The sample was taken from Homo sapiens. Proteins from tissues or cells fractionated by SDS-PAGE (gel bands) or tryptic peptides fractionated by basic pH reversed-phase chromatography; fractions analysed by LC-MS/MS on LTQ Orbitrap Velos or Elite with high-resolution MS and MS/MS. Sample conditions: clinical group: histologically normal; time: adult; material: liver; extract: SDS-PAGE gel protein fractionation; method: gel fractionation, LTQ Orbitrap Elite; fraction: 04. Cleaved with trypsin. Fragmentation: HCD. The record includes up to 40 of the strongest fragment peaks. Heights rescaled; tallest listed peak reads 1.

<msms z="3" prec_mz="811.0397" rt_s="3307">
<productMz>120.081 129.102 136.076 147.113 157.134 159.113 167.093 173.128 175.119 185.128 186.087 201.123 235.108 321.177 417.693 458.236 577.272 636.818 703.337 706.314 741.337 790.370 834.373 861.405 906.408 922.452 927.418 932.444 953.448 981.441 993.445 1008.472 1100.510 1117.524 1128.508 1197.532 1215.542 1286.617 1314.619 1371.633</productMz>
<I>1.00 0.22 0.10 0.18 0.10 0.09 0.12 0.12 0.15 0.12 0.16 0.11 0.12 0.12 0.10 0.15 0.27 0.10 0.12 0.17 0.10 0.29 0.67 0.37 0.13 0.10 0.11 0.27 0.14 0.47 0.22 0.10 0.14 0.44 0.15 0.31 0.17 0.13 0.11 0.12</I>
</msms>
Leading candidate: RFSADEQFFSVGQAASSSAHSSK 0.90
Modifications: none
Molecular formula: C104H155N31O37
Error: -9.3 ppm
Bond coverage: 15 of 22
Organism: Homo sapiens
Observed mass: 2430.097 Da
Fragment ions:
| m/z | ion |
|---|---|
| 120.081 | immonium F |
| 129.102 | y1-H2O |
| 147.113 | y1 |
| 186.087 | int GQ |
| 235.108 | int FS |
| 321.177 | y3 |
| 417.693 | b7++ |
| 458.236 | y4 |
| 577.272 | b5 |
| 703.337 | y7 |
| 706.314 | b6 |
| 741.337 | b13-H2O++ |
| 790.370 | y8 |
| 834.373 | b7 |
| 861.405 | y9 |
| 932.444 | y10 |
| 953.448 | a8 |
| 981.441 | b8 |
| 1100.510 | a9 |
| 1117.524 | y12 |
| 1128.508 | b9 |
| 1197.532 | b10-H2O |
| 1215.542 | b10 |
| 1286.617 | a11 |
| 1314.619 | b11 |
| 1371.633 | b12 |